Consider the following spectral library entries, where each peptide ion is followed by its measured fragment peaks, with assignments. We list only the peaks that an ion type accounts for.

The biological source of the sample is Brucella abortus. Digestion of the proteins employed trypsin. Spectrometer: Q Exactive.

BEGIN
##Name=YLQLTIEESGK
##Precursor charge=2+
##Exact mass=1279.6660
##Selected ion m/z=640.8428
m=249.16 i=100 (a2)
m=136.08 i=99 (immonium Y)
m=876.47 i=68 (y8)
m=763.39 i=59 (y7)
m=549.25 i=39 (y5)
m=987.51 i=38 (y9-NH3)
m=1004.53 i=37 (y9)
m=277.16 i=27 (b2)
m=662.34 i=26 (y6)
m=405.21 i=26 (b3)
m=291.17 i=25 (y3)
m=493.76 i=24 (y9-H2O++)
m=420.21 i=20 (y4)
m=242.15 i=15 (int LQ)
m=986.51 i=11 (y9-H2O)
m=531.24 i=10 (y5-H2O)
m=129.10 i=10 (y1-H2O)
m=214.16 i=10 (int LQ-CO)
m=402.20 i=9 (y4-H2O)
m=204.14 i=7 (y2)
m=858.45 i=4 (y8-H2O)
m=147.11 i=4 (y1)
m=325.19 i=4 (int QLT-H2O)
m=1117.61 i=4 (y10)
m=343.20 i=3 (int QLT)
m=243.13 i=3 (int IE)
m=225.12 i=3 (int IE-H2O)
m=745.38 i=2 (y7-H2O)
END
Reliability: almost certain, 99%

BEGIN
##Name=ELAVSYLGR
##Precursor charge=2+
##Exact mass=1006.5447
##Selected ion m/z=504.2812
m=595.32 i=100 (y5)
m=765.43 i=61 (y7)
m=215.14 i=54 (a2)
m=694.39 i=38 (y6)
m=243.13 i=24 (b2)
m=508.29 i=17 (y4)
m=143.12 i=11 (int AV-CO)
m=345.23 i=9 (y3)
m=296.16 i=9 (b3-H2O)
m=175.12 i=9 (y1)
m=232.14 i=8 (y2)
m=314.17 i=8 (b3)
m=251.10 i=7 (int SY)
m=225.12 i=7 (b2-H2O)
m=328.20 i=5 (y3-NH3)
m=158.09 i=4 (y1-NH3)
m=187.11 i=2 (int VS)
m=136.08 i=2 (immonium Y)
m=171.11 i=2 (int AV)
m=223.11 i=2 (int SY-CO)
m=577.31 i=1 (y5-H2O)
m=364.19 i=1 (int SYL)
m=578.30 i=1 (y5-NH3)
m=676.38 i=1 (y6-H2O)
m=258.14 i=1 (int AVS)
m=240.13 i=1 (int AVS-H2O)
m=185.13 i=1 (int LA)
m=748.40 i=1 (y7-NH3)
m=395.23 i=1 (b4-H2O)
END
Reliability: almost certain, 99%